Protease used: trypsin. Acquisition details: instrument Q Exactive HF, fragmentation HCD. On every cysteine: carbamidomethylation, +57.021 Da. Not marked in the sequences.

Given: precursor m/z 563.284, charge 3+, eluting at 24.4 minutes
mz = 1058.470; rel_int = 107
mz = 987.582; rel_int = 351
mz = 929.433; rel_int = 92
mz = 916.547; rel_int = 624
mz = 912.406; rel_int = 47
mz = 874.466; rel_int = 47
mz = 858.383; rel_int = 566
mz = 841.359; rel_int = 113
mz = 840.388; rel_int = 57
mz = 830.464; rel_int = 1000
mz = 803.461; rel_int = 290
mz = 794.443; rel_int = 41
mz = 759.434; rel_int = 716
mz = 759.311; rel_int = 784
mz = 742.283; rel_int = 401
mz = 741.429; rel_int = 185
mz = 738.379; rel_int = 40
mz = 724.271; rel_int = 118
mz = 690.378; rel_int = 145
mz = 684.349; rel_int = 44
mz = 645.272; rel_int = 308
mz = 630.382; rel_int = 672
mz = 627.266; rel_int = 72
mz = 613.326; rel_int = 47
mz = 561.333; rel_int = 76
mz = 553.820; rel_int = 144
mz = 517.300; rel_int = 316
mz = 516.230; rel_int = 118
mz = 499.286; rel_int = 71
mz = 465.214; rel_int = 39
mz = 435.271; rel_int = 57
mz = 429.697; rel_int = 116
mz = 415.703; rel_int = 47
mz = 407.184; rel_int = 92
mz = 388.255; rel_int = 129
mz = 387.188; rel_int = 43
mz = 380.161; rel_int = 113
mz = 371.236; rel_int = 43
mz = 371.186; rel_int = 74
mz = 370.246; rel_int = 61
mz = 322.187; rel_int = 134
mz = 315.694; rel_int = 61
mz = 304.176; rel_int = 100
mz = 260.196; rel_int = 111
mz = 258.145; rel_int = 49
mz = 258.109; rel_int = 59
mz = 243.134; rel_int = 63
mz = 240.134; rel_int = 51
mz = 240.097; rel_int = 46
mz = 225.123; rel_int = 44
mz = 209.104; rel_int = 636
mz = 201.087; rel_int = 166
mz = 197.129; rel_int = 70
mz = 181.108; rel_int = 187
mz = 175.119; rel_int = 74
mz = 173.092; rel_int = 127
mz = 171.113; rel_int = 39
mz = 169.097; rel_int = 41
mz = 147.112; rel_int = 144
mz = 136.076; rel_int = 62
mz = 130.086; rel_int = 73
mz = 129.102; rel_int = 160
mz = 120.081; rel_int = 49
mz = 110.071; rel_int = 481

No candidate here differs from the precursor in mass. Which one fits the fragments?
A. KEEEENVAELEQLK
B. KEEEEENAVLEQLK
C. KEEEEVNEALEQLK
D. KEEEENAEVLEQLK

A
The matched b and y ions number 19 for A, 11 for B, 14 for C and 13 for D.

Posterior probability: 0.99
Fragment matches:
y1-H2O: 129.102
y1-NH3: 130.086
y1: 147.112
VA internal: 171.113
AE-CO internal: 173.092
AE internal: 201.087
EL-H2O internal: 225.123
EQ-H2O internal: 240.097
b2-H2O: 240.134
EL internal: 243.134
EQ internal: 258.109
b2: 258.145
y2: 260.196
y5 2+: 315.694
y3-H2O: 370.246
b6 2+: 380.161
b3: 387.188
y3: 388.255
b7 2+: 429.697
b8 2+: 465.214
y4-H2O: 499.286
b4: 516.230
y4: 517.300
b5-H2O: 627.266
y5: 630.382
b5: 645.272
b6-NH3: 742.283
b6: 759.311
y6: 759.434
y7: 830.464
b7-NH3: 841.359
b7: 858.383
b8-NH3: 912.406
b8: 929.433
b9: 1058.470
Apparently also in the isolation window: HALLETALTR [z=2] - y1 175.119, b2 209.104, b3 322.187, b4 435.271, y5 561.333, y6 690.378, y7 803.461, y8 916.547, y9 987.582